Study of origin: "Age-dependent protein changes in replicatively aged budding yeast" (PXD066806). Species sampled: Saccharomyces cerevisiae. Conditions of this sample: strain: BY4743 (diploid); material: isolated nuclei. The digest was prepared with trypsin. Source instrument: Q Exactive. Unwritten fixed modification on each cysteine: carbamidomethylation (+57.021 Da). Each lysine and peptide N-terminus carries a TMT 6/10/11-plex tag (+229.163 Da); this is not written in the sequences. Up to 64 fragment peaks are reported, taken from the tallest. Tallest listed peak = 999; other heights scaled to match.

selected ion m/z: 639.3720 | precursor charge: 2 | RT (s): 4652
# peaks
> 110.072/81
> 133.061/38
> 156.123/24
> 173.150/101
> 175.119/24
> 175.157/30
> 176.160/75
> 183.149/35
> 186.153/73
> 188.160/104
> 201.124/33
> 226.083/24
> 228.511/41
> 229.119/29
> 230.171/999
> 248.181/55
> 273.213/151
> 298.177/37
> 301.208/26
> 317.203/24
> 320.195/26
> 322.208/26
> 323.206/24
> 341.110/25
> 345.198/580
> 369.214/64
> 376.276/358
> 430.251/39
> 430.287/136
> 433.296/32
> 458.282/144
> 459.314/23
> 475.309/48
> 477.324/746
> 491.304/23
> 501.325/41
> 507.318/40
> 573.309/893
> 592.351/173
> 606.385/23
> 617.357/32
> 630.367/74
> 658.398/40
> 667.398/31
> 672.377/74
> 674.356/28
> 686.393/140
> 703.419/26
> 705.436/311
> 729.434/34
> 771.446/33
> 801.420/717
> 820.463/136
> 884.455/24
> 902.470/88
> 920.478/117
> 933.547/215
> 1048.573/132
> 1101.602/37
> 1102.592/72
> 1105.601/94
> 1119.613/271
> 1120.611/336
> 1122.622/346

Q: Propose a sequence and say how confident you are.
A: DLDLDTK (0.99)

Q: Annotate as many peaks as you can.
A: internal-LD-CO 201.124, internal-LD 229.119, cleaved tag 230.171, a1 317.203, b1 345.198, y1 376.276, a2 430.287, b2 458.282, y2-H2O 459.314, y2 477.324, b3 573.309, y3 592.351, p-H2O++ 630.367, a4 658.398, b4 686.393, y4 705.436, b5 801.420, y5 820.463, b6-H2O 884.455, b6 902.470, y6 933.547

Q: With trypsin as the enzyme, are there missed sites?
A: Zero.

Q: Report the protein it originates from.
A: Actin-related protein 2 (ARP2, P32381), residues 225 to 231.

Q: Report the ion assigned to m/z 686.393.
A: What appears at m/z 686.393 is b4, namely the first 4 residues (DLDL), charge 1+.